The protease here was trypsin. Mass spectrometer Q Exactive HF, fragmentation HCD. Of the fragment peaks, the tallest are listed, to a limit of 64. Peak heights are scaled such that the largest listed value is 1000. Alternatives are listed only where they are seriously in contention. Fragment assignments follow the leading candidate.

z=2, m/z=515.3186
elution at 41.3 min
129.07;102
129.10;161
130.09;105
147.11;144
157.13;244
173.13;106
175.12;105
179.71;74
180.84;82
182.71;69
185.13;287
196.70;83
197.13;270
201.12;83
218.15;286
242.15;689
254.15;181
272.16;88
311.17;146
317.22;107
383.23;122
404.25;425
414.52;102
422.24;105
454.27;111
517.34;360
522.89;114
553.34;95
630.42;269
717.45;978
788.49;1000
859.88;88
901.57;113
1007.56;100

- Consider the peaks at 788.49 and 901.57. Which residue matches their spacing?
  Gap: 113.08 | Match: leucine or isoleucine (L/I) | Residue mass: 113.08

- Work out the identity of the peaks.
  129.07 b2
129.10 y1-18
130.09 y1-17
147.11 y1
157.13 internal AL-28
185.13 internal AL
201.12 y2-17
218.15 y2
242.15 b3
254.15 internal LAS-18
272.16 internal LAS
317.22 y3
404.25 y4
517.34 y5
630.42 y6
717.45 y7
788.49 y8
901.57 y9

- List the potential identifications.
  1. GALASLLSVAK: 0.99

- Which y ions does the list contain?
  y1, y2, y3, y4, y5, y6, y7, y8 and y9.

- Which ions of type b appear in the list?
  b2 and b3.

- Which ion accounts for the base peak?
  The ion observed at m/z 788.49 is y8. It represents the last 8 residues (ASLLSVAK), charge 1+.